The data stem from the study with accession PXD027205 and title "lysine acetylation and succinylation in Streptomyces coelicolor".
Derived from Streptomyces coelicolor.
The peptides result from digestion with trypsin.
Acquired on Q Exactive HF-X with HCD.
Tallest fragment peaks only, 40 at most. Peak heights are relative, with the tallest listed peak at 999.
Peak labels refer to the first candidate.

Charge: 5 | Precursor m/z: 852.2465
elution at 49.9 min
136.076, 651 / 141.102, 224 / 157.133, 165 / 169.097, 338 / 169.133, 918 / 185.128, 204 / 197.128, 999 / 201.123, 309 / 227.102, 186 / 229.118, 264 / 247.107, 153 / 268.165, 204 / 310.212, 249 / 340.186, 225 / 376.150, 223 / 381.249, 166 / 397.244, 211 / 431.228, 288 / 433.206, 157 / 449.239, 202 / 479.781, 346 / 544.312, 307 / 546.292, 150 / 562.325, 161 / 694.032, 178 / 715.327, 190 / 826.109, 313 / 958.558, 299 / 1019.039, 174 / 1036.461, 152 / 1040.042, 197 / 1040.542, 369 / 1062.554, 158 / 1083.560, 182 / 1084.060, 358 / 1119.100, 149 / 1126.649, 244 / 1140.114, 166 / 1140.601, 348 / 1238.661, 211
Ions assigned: 136.08: immonium Y, 157.13: a2, 185.13: b2, 268.17: int APV, 310.21: int PVI, 340.19: int LPE, 376.15: int PYD, 381.25: int LAPV, 397.24: int PVIS, 431.23: b4-H2O, 449.24: b4, 544.31: b5-H2O, 562.33: b5, 694.03: y17+++, 715.33: int PELPYD, 826.11: y21+++, 1040.54: y17++, 1084.06: y18++, 1140.60: y19++, 1238.66: y21++
Top candidate: ALYTLPELPYDYSALAPVISPEIIELHHDK(+43.01)HHAAYVK
Assignment confidence: 20%
Alternative assignments: ALYTLPELPYDYSALAPVISPEIIELHHDKHHAAYVK(+43.01) 15%; none of these 65%